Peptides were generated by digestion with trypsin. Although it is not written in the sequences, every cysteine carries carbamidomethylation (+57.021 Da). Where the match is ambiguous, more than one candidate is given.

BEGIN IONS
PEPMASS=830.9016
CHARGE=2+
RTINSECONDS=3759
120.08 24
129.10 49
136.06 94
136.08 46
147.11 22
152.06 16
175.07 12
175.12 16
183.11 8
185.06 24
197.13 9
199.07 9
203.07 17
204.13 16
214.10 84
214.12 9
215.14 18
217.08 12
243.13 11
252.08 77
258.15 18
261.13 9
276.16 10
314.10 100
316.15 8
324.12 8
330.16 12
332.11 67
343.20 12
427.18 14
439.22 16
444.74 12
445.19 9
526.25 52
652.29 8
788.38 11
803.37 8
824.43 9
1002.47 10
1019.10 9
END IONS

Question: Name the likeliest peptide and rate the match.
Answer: DSELLTDVYVSYEK
Confidence: 99%
Other candidates: none

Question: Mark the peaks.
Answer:
- y1-H2O, 129.10
- immonium Y, 136.08
- y1, 147.11
- a2, 175.07
- b2-H2O, 185.06
- internal LT-H2O, 197.13
- internal SE-H2O, 199.07
- b2, 203.07
- internal LT, 215.14
- internal SE, 217.08
- internal EL, 243.13
- y2-H2O, 258.15
- y2, 276.16
- b3-H2O, 314.10
- internal TDV, 316.15
- internal SEL, 330.16
- b3, 332.11
- b4-H2O, 427.18
- y3, 439.22
- b4, 445.19
- y4, 526.25
- y6, 788.38
- y8, 1002.47

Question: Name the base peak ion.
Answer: At m/z 314.10: b3-H2O, corresponding to the first 3 residues (DSE), charge 1+ after loss of water.

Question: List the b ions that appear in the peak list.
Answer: b2, b3 and b4.

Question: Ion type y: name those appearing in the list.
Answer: y1, y2, y3, y4, y6 and y8.

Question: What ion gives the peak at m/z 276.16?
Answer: Ion: y2. m/z: 276.16. Corresponds to the last 2 residues (EK), charge 1+.